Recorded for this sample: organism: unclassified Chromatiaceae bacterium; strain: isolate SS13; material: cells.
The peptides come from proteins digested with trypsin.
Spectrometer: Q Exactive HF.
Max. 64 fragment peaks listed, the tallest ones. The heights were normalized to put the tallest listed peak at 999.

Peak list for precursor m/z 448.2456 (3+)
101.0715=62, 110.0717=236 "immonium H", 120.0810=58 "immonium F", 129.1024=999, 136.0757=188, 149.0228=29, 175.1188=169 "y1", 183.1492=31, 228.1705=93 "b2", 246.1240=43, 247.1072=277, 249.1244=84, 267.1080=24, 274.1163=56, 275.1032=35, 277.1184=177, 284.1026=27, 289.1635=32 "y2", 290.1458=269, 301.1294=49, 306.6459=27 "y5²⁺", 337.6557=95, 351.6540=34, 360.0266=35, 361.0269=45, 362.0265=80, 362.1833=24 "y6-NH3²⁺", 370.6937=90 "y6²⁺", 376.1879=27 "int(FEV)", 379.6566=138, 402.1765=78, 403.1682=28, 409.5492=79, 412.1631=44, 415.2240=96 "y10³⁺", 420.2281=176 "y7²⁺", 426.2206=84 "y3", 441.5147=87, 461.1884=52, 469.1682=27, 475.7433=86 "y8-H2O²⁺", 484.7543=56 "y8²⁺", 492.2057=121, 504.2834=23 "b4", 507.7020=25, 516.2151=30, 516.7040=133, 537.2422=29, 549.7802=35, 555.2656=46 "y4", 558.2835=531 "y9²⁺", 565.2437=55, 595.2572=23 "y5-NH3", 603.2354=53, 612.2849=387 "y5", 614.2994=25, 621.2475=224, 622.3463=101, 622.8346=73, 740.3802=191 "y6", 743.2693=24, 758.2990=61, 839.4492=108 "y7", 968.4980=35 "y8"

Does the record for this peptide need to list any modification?
No modifications to list.

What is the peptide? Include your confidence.
VKFEVKGEHNR, high